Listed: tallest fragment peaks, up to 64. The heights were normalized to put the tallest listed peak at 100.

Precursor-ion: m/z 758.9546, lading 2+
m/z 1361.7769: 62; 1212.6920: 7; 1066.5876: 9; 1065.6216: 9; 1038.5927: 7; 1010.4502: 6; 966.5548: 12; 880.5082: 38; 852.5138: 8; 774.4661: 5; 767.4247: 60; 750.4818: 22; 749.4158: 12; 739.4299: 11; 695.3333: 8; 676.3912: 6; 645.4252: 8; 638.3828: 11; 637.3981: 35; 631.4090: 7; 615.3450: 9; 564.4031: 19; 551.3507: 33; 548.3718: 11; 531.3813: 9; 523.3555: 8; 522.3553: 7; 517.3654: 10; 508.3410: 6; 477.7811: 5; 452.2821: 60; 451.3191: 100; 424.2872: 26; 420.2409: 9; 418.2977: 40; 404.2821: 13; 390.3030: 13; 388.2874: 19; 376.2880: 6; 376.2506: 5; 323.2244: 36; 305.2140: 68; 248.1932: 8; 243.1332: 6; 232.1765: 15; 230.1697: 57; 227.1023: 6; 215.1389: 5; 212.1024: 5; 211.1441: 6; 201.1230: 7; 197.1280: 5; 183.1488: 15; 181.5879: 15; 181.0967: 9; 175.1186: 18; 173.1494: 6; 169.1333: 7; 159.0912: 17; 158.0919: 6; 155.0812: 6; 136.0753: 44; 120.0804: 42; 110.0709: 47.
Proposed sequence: [TMTpro]-FVSELWK[TMTpro] (high, 99%)
Calculated monoisotopic mass: 1515.8946 Da | Mass error: +0.0 ppm | Bond coverage: 6 of 6 | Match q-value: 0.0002 | Observed mass: 1515.895 Da
Interpreted peaks: 451.3191 = y(1), 305.2140 = cleaved tag, 767.4247 = b(4), 452.2821 = b(1), 120.0804 = immonium F, 880.5082 = b(5), 637.3981 = y(2), 551.3507 = b(2), 424.2872 = a(1), 750.4818 = y(3), 159.0912 = immonium W, 749.4158 = b(4)-18, 966.5548 = y(5), 739.4299 = a(4), 638.3828 = b(3), 1066.5876 = b(6), 1065.6216 = y(6), 852.5138 = a(5), 523.3555 = a(2), 1038.5927 = a(6), 243.1332 = int EL, 215.1389 = int EL-28

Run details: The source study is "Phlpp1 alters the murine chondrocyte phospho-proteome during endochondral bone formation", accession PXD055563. The origin of the sample is Mus musculus. Experimental condition: material: chondrocytes; extract: total protein (unenriched); fraction: 06. Proteolysis: trypsin. The mass spectrometer used for acquisition was Orbitrap Fusion Lumos.